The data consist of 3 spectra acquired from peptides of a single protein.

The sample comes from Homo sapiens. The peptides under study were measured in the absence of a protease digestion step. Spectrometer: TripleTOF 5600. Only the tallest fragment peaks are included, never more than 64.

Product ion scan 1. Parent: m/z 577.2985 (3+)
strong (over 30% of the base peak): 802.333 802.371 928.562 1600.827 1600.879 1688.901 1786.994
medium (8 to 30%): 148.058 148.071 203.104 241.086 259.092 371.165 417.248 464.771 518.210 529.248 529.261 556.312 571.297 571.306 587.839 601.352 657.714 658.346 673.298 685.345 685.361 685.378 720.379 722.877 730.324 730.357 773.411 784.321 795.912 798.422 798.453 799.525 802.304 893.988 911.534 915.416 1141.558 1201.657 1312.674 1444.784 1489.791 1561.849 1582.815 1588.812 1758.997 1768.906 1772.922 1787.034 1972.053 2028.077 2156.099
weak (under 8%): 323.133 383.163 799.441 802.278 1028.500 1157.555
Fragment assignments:
  148.058 y1 +E
  417.248 y3 +LR
  928.562 y7
  464.771 y7 2+
  1201.657 y10 +ASD
  601.352 y10 2+
  1444.784 y12 +NE
  722.877 y12 2+
  1600.827 y13 +R
  529.248 b4
  802.333 b7 +ASD
  915.416 b8 +L
  1028.500 b9 +L
  1157.555 b10 +E
  1582.815 b13 +RLR
  556.312 y4-NH3
  685.361 y5-NH3
  798.453 y6-NH3
  911.534 y7-NH3
  1312.674 y11-H2O
  383.163 b3-NH3
  784.321 b7-H2O
  571.297 parent-H2O 3+
Proposed sequence: ERNEASDLLERLRE [0.99]

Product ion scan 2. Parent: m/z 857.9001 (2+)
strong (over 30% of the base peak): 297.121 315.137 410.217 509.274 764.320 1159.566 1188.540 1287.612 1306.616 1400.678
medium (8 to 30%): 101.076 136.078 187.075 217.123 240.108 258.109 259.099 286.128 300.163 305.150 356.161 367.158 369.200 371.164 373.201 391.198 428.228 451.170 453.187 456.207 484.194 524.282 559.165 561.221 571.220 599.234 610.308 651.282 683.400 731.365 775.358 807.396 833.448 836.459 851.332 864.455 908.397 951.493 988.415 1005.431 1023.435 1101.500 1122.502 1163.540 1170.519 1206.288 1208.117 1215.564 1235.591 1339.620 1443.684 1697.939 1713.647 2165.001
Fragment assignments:
  764.320 y6
  851.332 y7 +S
  988.415 y8 +H
  1101.500 y9 +I
  1188.540 y10 +S
  1287.612 y11 +V
  1400.678 y12 +L
  187.075 b2 +EG
  315.137 b3 +Q
  428.228 b4 +L
  864.455 b8
  951.493 b9 +S
  1306.616 b12 +PEE
  775.358 b14 2+ +QD
  1170.519 y10-H2O
  297.121 b3-H2O
  410.217 b4-H2O
  509.274 b5-H2O
  1159.566 b11-H2O
  258.109 internal EQ
  259.099 internal EE
  599.234 internal PEEQD
Proposed sequence: EGQLVSIHSPEEQDF [0.99]

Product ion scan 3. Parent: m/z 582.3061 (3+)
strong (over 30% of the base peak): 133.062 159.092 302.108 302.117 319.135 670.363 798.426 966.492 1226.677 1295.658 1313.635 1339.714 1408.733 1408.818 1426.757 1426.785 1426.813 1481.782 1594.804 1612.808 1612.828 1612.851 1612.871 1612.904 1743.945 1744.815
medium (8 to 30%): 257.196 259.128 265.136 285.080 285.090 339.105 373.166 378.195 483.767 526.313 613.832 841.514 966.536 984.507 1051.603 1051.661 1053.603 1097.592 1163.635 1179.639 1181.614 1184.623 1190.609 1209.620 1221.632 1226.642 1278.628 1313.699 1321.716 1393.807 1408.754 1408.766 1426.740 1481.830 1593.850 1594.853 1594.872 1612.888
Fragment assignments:
  133.062 y1 +N
  319.135 y2 +W
  526.313 b4
  984.507 b8
  1097.592 b9 +L
  1226.642 b10 +E
  613.832 b10 2+
  1339.714 b11 +L
  670.363 b11 2+
  1426.757 b12 +S
  1612.851 b13 +W
  302.117 y2-NH3
  966.492 b8-H2O
  483.767 b8-H2O 2+
  1209.620 b10-NH3
  1321.716 b11-H2O
  1408.754 b12-H2O
  1594.853 b13-H2O
  798.426 b13-NH3 2+
  159.092 imm. W
Proposed sequence: QQRLKSQDLELSWN [0.99]

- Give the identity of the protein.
  Low affinity immunoglobulin epsilon Fc receptor (FCER2, P06734).

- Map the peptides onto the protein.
  QQRLKSQDLELSWN (99-112), ERNEASDLLERLRE (130-143), EGQLVSIHSPEEQDF (195-209).

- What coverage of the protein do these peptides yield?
  The peptides cover 43 of the 321 residues, i.e. 13%.